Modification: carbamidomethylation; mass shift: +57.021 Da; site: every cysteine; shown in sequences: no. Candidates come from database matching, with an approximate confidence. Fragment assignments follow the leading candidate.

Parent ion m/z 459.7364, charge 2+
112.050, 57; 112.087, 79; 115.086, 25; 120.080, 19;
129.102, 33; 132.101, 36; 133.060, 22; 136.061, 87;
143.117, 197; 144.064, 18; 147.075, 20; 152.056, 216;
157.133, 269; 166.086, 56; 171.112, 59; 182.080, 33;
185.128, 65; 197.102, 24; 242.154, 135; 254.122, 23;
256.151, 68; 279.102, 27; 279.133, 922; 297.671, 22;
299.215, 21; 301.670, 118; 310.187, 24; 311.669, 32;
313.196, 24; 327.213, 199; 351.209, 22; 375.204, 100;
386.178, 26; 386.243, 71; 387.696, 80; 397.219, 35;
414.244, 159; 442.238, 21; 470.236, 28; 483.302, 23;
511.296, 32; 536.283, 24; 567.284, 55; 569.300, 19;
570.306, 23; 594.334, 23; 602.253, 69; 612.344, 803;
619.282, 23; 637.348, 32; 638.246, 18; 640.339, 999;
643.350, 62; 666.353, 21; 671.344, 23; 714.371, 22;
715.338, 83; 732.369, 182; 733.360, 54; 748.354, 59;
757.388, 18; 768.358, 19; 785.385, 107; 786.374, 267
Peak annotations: 182.08: y(1), 279.13: y(2), 748.35: y(6), 171.11: b(2), 327.21: b(3), 414.24: b(4), 511.30: b(5), 256.15: b(5)++, 640.34: b(6), 310.19: b(3)-NH3, 397.22: b(4)-NH3, 311.67: b(6)-H2O++, 143.12: a(2), 299.22: a(3), 483.30: a(5), 612.34: a(6), 470.24: internal RSPE, 112.09: imm. R-NH3
Top hit: AVRSPEPY (high)
PTMs: none
Calculated monoisotopic mass: 917.4607 Da
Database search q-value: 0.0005
Taxon: Bacillus subtilis

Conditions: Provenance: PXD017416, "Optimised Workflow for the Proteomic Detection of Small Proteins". Sample: Bacillus subtilis subsp. subtilis str. 168. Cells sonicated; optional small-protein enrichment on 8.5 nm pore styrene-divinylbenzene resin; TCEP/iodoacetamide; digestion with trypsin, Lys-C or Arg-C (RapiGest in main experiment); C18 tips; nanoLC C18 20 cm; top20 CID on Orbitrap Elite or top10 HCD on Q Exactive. Recorded for this sample: strain: 168 trp+; material: cells (intracellular proteins); extract: Lys-C digest; method: Q Exactive, HCD. Proteins were proteolysed with trypsin. The method of fragmentation was HCD.